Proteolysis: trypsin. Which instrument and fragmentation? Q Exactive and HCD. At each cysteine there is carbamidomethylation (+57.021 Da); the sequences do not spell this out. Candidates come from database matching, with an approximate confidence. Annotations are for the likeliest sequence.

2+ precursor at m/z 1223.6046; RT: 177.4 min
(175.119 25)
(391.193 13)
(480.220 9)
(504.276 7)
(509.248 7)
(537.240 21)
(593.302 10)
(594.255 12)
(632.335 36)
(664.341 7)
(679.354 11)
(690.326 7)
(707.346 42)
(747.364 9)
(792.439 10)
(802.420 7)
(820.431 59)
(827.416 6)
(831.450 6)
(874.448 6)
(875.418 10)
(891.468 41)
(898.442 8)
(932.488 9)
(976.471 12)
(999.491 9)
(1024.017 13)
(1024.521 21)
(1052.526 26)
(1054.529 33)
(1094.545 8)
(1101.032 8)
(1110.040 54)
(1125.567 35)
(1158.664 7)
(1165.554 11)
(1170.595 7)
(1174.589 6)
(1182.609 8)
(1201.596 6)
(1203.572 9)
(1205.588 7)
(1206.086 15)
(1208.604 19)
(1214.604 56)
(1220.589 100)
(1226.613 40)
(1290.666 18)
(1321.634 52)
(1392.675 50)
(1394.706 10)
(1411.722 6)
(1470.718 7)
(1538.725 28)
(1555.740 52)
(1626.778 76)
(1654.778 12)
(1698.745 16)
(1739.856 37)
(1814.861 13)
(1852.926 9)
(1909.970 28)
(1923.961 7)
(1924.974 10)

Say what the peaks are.
175.12: y1 +R
391.19: y3 +SE
504.28: y4 +L
632.34: y5 +Q
747.36: y6 +D
875.42: y7 +Q
976.47: y8 +T
1220.59: y10 +PF
1321.63: y11 +T
1392.68: y12 +A
1555.74: y13 +Y
1626.78: y14 +A
1739.86: y15 +I
1852.93: y16 +L
1909.97: y17 +G
1024.02: y18^2 +H
1052.53: y19^2 +G
1110.04: y20^2 +N(+0.98)
537.24: b5
594.26: b6 +G
707.35: b7 +L
820.43: b8 +I
891.47: b9 +A
1054.53: b10 +Y
1125.57: b11 +A
1226.61: b12 +T
1814.86: b17
1203.57: y10-17
1538.73: y13-17
1101.03: y20-18^2
1165.55: y21-17^2
690.33: b7-17
802.42: b8-18
874.45: b9-17
1208.60: b12-18
509.25: a5
679.35: a7
792.44: a8
1214.60: precursor-18^2
1024.52: y18^2 13C

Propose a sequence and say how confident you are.
VQN(+0.98)GHGLIAYATPFTQDQLSER (prob. 98%)

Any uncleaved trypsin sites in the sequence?
None were missed.

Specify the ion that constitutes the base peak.
The signal at m/z 1220.589 is annotated y10: the last 10 residues (PFTQDQLSER), charge 1+.

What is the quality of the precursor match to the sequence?
Calculation gives m/z 1223.6035, hence an error of +0.9 ppm.